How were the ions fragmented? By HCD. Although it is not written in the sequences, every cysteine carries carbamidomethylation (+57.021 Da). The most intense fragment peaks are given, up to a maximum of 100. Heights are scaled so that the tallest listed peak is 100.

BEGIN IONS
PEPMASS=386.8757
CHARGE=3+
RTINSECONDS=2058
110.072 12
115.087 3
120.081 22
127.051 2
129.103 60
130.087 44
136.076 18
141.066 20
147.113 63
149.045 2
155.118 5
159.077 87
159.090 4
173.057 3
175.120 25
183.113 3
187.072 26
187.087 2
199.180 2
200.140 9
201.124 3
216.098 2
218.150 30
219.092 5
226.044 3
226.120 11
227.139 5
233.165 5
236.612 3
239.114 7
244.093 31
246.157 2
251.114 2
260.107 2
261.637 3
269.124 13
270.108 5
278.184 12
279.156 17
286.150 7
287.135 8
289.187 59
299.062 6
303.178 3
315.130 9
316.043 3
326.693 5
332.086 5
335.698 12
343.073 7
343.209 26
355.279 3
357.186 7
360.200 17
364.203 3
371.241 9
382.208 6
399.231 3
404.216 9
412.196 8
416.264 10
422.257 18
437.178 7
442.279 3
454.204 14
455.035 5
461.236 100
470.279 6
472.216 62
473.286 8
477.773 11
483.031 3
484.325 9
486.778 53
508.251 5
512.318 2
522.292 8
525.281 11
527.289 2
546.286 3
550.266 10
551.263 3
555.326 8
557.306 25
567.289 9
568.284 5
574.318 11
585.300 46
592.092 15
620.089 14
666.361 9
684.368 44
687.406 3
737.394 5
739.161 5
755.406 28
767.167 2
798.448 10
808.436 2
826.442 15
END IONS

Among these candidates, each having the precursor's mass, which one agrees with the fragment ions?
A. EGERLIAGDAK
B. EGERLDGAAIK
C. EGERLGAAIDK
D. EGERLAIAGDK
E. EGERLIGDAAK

Answer: E
Matched ions (b and y): 12 for A, 9 for B, 10 for C, 9 for D and 14 for E.

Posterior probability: 99%
Labelled peaks:
147.113	y(1)
218.150	y(2)
289.187	y(3)
404.216	y(4)
461.236	y(5)
574.318	y(6)
687.406	y(7)
422.257	y(8)(2+)
486.778	y(9)(2+)
187.072	b(2)
472.216	b(4)
236.612	b(4)(2+)
585.300	b(5)
755.406	b(7)
129.103	y(1)-H2O
130.087	y(1)-NH3
200.140	y(2)-H2O
201.124	y(2)-NH3
477.773	y(9)-H2O(2+)
454.204	b(4)-H2O
567.289	b(5)-H2O
737.394	b(7)-H2O
159.077	a(2)
557.306	a(5)
173.057	GD internal
244.093	GDA internal
286.150	ER internal
315.130	GDAA internal
512.318	ERLI internal